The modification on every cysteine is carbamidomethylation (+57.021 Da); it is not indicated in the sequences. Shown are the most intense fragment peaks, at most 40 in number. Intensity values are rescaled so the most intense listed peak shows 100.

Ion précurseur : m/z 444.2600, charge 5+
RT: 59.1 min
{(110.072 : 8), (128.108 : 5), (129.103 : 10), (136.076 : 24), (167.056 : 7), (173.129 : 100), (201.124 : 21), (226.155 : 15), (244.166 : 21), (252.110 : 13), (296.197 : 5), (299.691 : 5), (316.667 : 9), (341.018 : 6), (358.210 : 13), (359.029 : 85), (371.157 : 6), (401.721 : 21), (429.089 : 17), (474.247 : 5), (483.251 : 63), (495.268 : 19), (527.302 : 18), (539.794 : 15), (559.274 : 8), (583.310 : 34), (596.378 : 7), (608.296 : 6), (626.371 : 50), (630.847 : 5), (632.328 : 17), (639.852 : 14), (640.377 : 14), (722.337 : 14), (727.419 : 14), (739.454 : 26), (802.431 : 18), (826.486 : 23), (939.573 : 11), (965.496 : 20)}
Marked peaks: 244.166 y2; 358.210 y3; 495.268 y4; 632.328 y5; 316.667 y5(2+); 802.431 y7; 401.721 y7(2+); 965.496 y8; 483.251 y8(2+); 539.794 y9(2+); 583.310 y10(2+); 639.852 y11(2+); 201.124 b2; 596.378 b6; 727.419 b7; 826.486 b8; 939.573 b9; 129.103 y1-H2O; 226.155 y2-H2O; 630.847 y11-H2O(2+); 173.129 a2; 252.110 HN internal; 527.302 PKGIM internal; 626.371 PKGIMV internal; 110.072 immonium H; 136.076 immonium Y
Assignment: SLPKGIMVLLSIYGLHHNPK
Estimated probability: 0.99
PTMs: none
Formula: C103H169N27O25S
Calculated mass: 2216.2504 Da
Intensity explained: 73%
Cleavages seen: 13 of 19
Neutral mass: 2216.264 Da
Stretches of unproven order: S1-L2, P3-I6, G14-L15, P19-K20

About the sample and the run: The analysed material came from Homo sapiens. Cleaved with trypsin. For these spectra the fragmentation method was HCD.